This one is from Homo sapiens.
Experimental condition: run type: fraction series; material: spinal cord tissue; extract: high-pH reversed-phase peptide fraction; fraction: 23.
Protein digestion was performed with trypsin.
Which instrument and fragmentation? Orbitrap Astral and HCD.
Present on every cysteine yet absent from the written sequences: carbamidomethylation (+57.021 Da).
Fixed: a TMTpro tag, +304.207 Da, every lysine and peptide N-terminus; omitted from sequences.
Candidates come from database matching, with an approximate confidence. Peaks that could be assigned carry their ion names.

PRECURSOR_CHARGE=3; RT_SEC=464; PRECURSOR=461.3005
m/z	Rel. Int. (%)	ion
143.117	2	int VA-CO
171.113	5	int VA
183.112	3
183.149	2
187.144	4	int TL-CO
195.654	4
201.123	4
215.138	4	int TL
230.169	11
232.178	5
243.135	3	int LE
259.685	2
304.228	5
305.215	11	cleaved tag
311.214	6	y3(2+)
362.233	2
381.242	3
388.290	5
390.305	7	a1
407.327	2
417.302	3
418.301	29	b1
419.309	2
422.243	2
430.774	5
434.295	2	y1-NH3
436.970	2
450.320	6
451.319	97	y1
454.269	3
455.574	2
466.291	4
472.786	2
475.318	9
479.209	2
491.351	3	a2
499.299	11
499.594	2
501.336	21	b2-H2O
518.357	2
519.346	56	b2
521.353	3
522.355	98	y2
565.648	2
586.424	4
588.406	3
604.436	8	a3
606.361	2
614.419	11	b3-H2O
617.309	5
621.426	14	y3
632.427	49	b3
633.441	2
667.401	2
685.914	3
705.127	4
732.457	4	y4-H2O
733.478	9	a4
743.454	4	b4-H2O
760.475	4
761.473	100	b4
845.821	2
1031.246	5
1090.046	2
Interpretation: ITLEVAK
Match confidence: 99%
Elemental formula: C51[13C]14H114N10[15N]4O17
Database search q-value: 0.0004
Organism: Homo sapiens
Precursor neutral mass: 1380.880 Da